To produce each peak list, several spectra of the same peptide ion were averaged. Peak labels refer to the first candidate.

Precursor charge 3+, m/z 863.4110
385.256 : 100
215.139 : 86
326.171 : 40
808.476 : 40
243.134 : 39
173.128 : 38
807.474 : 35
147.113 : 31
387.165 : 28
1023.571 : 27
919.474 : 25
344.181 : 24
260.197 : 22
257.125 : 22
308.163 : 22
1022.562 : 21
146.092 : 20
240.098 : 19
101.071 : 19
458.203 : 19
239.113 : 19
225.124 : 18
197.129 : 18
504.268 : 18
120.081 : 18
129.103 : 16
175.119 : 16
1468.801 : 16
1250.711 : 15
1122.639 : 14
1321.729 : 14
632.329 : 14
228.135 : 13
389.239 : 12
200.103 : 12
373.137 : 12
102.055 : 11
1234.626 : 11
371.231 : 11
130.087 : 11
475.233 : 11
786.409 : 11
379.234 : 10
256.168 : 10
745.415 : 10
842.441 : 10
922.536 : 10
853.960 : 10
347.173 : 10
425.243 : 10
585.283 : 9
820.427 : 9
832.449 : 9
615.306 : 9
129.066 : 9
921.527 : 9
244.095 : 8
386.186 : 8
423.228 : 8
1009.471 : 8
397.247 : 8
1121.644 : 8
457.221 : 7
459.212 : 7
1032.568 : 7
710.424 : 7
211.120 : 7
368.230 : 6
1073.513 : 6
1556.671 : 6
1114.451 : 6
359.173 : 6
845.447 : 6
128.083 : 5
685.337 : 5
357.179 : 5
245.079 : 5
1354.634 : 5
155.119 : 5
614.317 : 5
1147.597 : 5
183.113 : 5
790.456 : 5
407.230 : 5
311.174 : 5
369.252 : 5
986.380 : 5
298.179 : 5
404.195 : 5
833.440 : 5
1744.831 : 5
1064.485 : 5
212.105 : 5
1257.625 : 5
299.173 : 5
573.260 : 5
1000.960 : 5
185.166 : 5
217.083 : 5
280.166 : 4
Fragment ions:
| m/z | ion |
|---|---|
| 147.113 | y1 |
| 260.197 | y2 |
| 389.239 | y3 |
| 504.268 | y4 |
| 632.329 | y5 |
| 745.415 | y6 |
| 832.449 | y7 |
| 919.474 | y8 |
| 1032.568 | y9 |
| 1147.597 | y10 |
| 1234.626 | y11 |
| 1744.831 | y16 |
| 1009.471 | y19 2+ |
| 1073.513 | y20 2+ |
| 243.134 | b2 |
| 344.181 | b3 |
| 1354.634 | b13 |
| 1556.671 | b15 |
| 129.103 | y1-H2O |
| 130.087 | y1-NH3 |
| 371.231 | y3-H2O |
| 614.317 | y5-H2O |
| 615.306 | y5-NH3 |
| 308.163 | y5-NH3 2+ |
| 1000.960 | y19-NH3 2+ |
| 1064.485 | y20-H2O 2+ |
| 225.124 | b2-H2O |
| 326.171 | b3-H2O |
| 425.243 | b4-H2O |
| 102.055 | a1 |
| 215.139 | a2 |
| 299.173 | VQA internal |
| 357.179 | IQD internal |
| 373.137 | QDE internal |
| 101.071 | immonium Q |
| 833.440 | y7 13C |
Plausible peptides:
1. ELTVQATTGTNSESDLSSIQDEIK + a sodium ion in place of a proton (+21.982 Da) (site open) (confidence 99%)
Species: Escherichia coli

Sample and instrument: Species sampled: Escherichia coli. Fragmentation: HCD.